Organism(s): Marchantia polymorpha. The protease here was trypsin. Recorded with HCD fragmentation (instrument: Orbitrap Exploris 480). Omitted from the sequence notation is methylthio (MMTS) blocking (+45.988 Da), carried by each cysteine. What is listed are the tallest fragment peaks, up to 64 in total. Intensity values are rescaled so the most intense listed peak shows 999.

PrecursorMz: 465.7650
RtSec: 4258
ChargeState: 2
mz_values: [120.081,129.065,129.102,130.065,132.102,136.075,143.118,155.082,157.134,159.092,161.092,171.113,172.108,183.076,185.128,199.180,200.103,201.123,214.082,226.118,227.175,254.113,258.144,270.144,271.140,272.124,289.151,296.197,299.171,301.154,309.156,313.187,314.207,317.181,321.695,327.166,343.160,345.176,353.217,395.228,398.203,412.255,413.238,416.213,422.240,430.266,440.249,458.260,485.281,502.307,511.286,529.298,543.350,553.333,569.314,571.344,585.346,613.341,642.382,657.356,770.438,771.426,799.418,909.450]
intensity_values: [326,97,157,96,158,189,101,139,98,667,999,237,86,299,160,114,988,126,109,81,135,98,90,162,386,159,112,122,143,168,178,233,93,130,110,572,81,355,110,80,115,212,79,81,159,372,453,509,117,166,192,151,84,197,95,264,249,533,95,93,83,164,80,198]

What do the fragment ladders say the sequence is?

The precursor appears at m/z 465.7650 with charge 2+; its neutral mass is 929.515 Da.

In the b series, reading runs from the N-terminus and begins at a proton (1.007):
b2 171.113: +170.106 = a gap that could be A + V, or G + L/I
b3 258.144: +87.031 = S
b4 345.176: +87.032 = S
b5 458.260: +113.084 = L/I
b6 571.344: +113.084 = L/I
b7 642.382: +71.038 = A
b8 770.438: +128.056 = Q
MH+ less water exceeds the last b ion by 142.07, corresponding to possibly A + A

The steps fix [gap 170.106]SSLLAQ[gap 142.07], where a mass stands for residues that they leave open. Mass does not tell L from I, so L stands for either.

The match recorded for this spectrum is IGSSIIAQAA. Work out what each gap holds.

170.106 = IG (calculated 170.106)
142.07 = AA (calculated 142.074)
Calculated mass 929.518 Da; observed 929.515 Da.

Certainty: 0.99
Interpreted peaks: 161.092 y(2), 327.166 b(4)-H2O, 458.260 b(5), 440.249 b(5)-H2O, 271.140 y(3)-H2O, 430.266 a(5), 345.176 b(4), 571.344 b(6), 171.113 b(2), 313.187 internal IAQ, 553.333 b(6)-H2O, 272.124 y(3)-NH3, 317.181 a(4), 296.197 internal SII-H2O, 289.151 y(3), 143.118 a(2), 642.382 b(7), 314.207 internal SII, 258.144 b(3), 543.350 a(6), 770.438 b(8), 343.160 y(4)-NH3